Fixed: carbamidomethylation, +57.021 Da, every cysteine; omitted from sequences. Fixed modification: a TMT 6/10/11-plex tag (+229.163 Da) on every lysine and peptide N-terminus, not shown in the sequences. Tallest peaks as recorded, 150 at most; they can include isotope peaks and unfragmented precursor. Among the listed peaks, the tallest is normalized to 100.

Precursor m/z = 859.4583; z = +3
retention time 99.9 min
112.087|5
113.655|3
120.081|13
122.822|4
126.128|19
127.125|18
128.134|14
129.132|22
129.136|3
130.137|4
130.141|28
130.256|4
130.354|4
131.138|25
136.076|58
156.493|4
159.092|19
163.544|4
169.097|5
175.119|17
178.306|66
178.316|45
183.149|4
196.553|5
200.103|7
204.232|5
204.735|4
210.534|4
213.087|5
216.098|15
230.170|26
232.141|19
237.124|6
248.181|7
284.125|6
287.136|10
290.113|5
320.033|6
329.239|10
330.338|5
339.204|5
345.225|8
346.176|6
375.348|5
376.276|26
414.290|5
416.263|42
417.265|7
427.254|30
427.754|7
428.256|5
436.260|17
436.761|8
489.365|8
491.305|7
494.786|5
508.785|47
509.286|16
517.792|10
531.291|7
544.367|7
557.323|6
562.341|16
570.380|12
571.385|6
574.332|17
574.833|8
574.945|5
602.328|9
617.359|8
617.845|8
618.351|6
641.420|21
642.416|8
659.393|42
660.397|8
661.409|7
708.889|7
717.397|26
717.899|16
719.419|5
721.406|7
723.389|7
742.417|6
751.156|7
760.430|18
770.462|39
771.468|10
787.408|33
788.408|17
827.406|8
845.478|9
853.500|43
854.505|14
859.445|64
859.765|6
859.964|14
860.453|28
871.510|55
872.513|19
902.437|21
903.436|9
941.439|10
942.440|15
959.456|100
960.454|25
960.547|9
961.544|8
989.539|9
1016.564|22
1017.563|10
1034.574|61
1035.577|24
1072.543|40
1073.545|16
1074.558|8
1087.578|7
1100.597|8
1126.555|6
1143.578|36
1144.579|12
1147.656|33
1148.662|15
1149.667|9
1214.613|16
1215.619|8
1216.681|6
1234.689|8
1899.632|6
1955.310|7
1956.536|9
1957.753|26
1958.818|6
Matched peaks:
mz,ion
959.456,y10+
1034.574,b7+
136.076,immonium Y
871.510,b6+
853.500,b6-H2O+
416.263,y4+
1072.543,y11+
770.462,b5+
1143.578,y12+
1147.656,b8+
787.408,y8+
130.141,tag reporter
230.170,cleaved tag
131.138,tag reporter
960.454,y10+ M+1
1035.577,b7+ M+1
1016.564,b7-H2O+
129.132,tag reporter
641.420,b4+
902.437,y9+
126.128,tag reporter
232.141,y2+
872.513,b6+ M+1
127.125,tag reporter
175.119,y1+
788.408,y8+ M+1
1073.545,y11+ M+1
1214.613,y13+
1148.662,b8+ M+1
216.098,SQ internal
854.505,b6-H2O+ M+1
128.134,tag reporter
570.380,b3+
1144.579,y12+ M+1
329.239,b1+
287.136,SQA internal
1017.563,b7-H2O+ M+1
941.439,y10-H2O+
771.468,b5+ M+1
903.436,y9+ M+1
1149.667,b8+ M+2
602.328,y6+
1215.619,y13+ M+1
1234.689,b9+
1074.558,y11+ M+2
345.225,y3+
200.103,QA internal
417.265,y4+ M+1
531.291,y5+
1216.681,b9-H2O+
1126.555,y12-NH3+
571.385,b3+ M+1
112.087,immonium R-NH3
130.137,tag reporter
129.136,tag reporter
Peptide: VQLAETYLSQAALGDANADAIGR
Confidence in the match: 99%
Modified residues: only the fixed ones | Calculated monoisotopic mass: 2575.3445 Da | Precursor error: +3.3 ppm | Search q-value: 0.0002 | Order taken from the database: Q2-L3, A16-N17

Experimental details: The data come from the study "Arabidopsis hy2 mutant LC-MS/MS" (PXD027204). Sampled organism(s): Arabidopsis thaliana. Sample details: strain: Col-4; material: seedlings; genotype: wild type; medium: half-strength Murashige and Skoog, 1% sucrose, agar; fraction: 5. The peptides come from proteins digested with trypsin. Setup: Orbitrap Fusion Lumos, HCD.